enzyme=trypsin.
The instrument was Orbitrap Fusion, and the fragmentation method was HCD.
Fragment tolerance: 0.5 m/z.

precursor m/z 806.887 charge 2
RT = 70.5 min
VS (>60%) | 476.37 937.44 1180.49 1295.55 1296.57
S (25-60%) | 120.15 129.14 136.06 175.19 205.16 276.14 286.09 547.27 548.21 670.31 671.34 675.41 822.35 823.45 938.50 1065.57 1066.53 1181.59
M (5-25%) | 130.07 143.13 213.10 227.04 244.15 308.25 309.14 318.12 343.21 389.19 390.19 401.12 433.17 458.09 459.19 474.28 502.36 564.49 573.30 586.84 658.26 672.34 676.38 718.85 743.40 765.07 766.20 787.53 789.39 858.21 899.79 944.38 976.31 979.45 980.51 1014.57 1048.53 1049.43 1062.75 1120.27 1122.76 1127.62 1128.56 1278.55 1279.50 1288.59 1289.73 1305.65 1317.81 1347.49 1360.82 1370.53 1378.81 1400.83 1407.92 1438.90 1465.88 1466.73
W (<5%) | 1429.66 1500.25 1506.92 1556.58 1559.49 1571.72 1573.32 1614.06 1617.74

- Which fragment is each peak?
  175.19 (y1+ +R) | 276.14 (y2+ +T) | 389.19 (y3+ +L) | 476.37 (y4+ +S) | 547.27 (y5+ +A) | 675.41 (y6+ +Q) | 822.35 (y7+ +F) | 937.44 (y8+ +D) | 1065.57 (y9+ +Q) | 1180.49 (y10+ +D) | 1295.55 (y11+ +D) | 1465.88 (y13+ +GI) | 205.16 (b2+ +FG) | 318.12 (b3+ +I) | 433.17 (b4+ +D) | 1278.55 (y11-NH3+) | 658.26 (b6-H2O+ or y6-NH3+) | 1048.53 (y9-NH3+ or b9-H2O+) | 823.45 (y7+ M+1) | 938.50 (y8+ M+1) | 1066.53 (y9+ M+1) | 1181.59 (y10+ M+1) | 1279.50 (y11-NH3+ M+1) | 1296.57 (y11+ M+1)

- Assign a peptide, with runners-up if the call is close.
  FGIDDQDFQASLTR (prob. 99%)

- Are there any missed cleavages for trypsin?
  Missed cleavages: none.

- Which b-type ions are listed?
  b2, b3 and b4.

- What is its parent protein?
  Phosphatidylinositol 5-phosphate 4-kinase type-2 gamma (pip4k2c.L, A0A1L8HI43), residues 176 to 189.